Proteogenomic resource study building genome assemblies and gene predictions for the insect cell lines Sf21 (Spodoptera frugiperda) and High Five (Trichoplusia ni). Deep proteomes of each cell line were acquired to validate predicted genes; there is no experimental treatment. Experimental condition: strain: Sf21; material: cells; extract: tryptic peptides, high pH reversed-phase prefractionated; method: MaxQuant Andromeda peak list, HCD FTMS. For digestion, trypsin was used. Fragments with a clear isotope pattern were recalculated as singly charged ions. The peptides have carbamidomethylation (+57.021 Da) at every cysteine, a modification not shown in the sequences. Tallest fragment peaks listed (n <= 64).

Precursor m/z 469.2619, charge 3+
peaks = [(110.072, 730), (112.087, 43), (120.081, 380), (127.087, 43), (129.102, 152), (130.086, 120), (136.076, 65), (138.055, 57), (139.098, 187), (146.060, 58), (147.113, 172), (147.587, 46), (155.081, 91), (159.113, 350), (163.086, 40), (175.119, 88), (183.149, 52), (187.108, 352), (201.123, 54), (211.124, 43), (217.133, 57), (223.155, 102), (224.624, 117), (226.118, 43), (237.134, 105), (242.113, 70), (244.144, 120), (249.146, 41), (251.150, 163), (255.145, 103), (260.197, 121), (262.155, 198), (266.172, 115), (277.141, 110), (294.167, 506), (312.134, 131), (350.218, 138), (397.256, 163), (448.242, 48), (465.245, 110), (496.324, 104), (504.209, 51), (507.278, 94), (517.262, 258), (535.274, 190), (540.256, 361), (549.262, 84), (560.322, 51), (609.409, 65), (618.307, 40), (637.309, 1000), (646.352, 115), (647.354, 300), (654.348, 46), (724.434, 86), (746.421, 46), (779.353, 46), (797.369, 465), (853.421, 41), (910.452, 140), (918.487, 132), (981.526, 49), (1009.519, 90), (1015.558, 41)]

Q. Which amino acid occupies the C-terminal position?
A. K (lysine).

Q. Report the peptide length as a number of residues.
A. 12 residues in total.

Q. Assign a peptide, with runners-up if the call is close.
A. RHPGSFDIVHIK, probability 99%

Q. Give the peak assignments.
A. 147.113 -> y1 +K | 260.197 -> y2 +I | 397.256 -> y3 +H | 496.324 -> y4 +V | 609.409 -> y5 +I | 724.434 -> y6 +D | 1015.558 -> y9 +GSF | 294.167 -> b2 +RH | 147.587 -> b2(2+) | 448.242 -> b4 +PG | 224.624 -> b4(2+) | 535.274 -> b5 +S | 797.369 -> b7 +FD | 910.452 -> b8 +I | 1009.519 -> b9 +V | 129.102 -> y1-18 | 130.086 -> y1-17 | 277.141 -> b2-17 | 187.108 -> b3-18(2+) | 517.262 -> b5-18 | 779.353 -> b7-18 | 266.172 -> a2 | 507.278 -> a5 | 981.526 -> a9 | 127.087 -> internal-PG-28 | 155.081 -> internal-PG | 223.155 -> internal-HI-28 | 237.134 -> internal-VH | 242.113 -> internal-PGS | 251.150 -> internal-HI | 350.218 -> internal-IVH | 465.245 -> internal-DIVH | 504.209 -> internal-PGSFD | 110.072 -> H immonium | 112.087 -> R-17 immonium | 120.081 -> F immonium

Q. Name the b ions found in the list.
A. b2, b4, b5, b7, b8 and b9.

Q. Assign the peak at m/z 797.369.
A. Ion: b7. m/z: 797.369. Corresponds to the first 7 residues (RHPGSFD), charge 1+.

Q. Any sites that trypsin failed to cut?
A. Yes: after R1 (1 in all).

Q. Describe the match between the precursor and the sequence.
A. With a calculated m/z of 469.2615, the error comes to +0.9 ppm.